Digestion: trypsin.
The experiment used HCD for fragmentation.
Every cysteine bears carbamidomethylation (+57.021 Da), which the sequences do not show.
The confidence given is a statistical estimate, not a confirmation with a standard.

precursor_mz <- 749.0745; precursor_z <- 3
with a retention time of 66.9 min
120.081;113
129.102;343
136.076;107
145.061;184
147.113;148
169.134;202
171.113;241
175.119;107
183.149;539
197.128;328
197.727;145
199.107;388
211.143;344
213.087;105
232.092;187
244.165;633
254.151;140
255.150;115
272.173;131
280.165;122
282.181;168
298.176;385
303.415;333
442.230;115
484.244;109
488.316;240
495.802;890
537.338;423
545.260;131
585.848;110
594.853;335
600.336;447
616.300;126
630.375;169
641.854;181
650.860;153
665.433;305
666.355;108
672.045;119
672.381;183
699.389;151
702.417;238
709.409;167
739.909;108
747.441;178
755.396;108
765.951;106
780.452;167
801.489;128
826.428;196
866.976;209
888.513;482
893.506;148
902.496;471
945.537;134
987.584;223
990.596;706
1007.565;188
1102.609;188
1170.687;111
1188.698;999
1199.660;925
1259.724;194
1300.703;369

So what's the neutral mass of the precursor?
2244.202 Da, where the mass equals 3 times (m/z − 1.00728).

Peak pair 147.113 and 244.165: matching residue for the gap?
The peaks are 97.052 apart, matching proline (P) with residue mass 97.053.

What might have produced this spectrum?
SGSPIASDLSAAPTPLDKPPVPK
Probability: 99%

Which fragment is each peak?
147.113 y1 | 244.165 y2 | 537.338 y5 | 665.433 y6 | 990.596 y9 | 495.802 y9^2+ | 1188.698 y11 | 594.853 y11^2+ | 1259.724 y12 | 630.375 y12^2+ | 709.409 y14^2+ | 765.951 y15^2+ | 866.976 y17^2+ | 902.496 y18^2+ | 1007.565 y20^2+ | 672.045 y20^3+ | 145.061 b2 | 232.092 b3 | 442.230 b5 | 129.102 y1-H2O | 1170.687 y11-H2O | 585.848 y11-H2O^2+ | 169.134 internal PV-CO | 171.113 internal PT-CO | 183.149 internal PI-CO | 197.128 internal PV | 199.107 internal PT | 211.143 internal PI | 280.165 internal SPI-H2O | 282.181 internal PIA | 298.176 internal SPI | 672.381 y20^3+ isotope